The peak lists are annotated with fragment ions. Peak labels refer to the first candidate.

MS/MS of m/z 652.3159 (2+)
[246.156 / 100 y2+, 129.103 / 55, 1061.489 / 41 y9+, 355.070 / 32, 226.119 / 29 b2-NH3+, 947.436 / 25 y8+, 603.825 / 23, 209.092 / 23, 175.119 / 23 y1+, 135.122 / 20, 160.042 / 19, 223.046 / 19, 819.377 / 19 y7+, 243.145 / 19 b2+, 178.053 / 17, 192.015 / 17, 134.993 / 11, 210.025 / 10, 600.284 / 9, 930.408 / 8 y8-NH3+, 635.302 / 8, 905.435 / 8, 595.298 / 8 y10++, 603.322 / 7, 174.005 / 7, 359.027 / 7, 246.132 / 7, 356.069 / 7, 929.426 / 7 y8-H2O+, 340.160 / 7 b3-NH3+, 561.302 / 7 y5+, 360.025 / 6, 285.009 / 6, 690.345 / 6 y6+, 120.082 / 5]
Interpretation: NKNQEESIDAR 99%
Calculated monoisotopic mass: 1302.6164 Da
Precursor mass error: +0.6 ppm
Share of listed intensity explained: 48%
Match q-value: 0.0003
Order not shown by the fragments: S7-D9

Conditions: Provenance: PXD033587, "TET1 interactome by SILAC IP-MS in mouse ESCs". This sample is of Mus musculus origin. Recorded for this sample: material: embryonic stem cells; silac mix: Tet1 FLAG IP (light) vs empty vector IP (heavy). The protein sample was treated with trypsin for digestion. Instrument: LTQ Orbitrap Velos, HCD.